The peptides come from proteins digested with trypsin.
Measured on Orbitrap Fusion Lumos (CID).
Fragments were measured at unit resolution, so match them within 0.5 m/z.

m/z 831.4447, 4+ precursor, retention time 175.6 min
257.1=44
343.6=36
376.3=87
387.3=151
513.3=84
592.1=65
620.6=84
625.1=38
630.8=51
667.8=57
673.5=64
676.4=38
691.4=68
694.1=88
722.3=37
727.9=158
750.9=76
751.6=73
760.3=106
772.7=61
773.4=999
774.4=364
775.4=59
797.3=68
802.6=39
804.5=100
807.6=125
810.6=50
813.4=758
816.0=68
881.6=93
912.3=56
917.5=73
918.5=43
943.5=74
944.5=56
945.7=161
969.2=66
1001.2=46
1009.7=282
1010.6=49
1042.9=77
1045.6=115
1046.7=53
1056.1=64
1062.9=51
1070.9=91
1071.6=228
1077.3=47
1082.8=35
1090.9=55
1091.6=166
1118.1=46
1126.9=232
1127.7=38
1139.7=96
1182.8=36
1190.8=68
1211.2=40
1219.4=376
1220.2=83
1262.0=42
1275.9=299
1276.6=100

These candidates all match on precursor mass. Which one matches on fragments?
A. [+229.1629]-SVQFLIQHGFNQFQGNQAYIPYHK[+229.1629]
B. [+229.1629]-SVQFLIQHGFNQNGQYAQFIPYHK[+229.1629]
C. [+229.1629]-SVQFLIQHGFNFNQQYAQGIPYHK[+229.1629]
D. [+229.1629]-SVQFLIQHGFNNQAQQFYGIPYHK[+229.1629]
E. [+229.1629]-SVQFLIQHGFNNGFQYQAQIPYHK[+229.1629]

Candidate C, [+229.1629]-SVQFLIQHGFNFNQQYAQGIPYHK[+229.1629]. The b and y ion matches total 26 for A, 24 for B, 32 for C, 27 for D and 25 for E.

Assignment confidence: 0.99
Peak labels:
y1: 376.3
y2: 513.3
y3: 676.4
y4: 773.4
y4(2+): 387.3
y6: 943.5
y7: 1071.6
y14(2+): 969.2
y16(2+): 1070.9
y17(2+): 1139.7
y17(3+): 760.3
b4: 691.4
b5: 804.5
b6: 917.5
b7: 1045.6
b8: 1182.8
b9(2+): 620.6
b10(2+): 694.1
b11(2+): 750.9
b13(2+): 881.6
b14(2+): 945.7
b15(2+): 1009.7
b17(2+): 1126.9
b18(2+): 1190.8
b19(2+): 1219.4
b20(2+): 1275.9
y4 iso1: 774.4
b6 iso1: 918.5
y6 iso1: 944.5
b7 iso1: 1046.7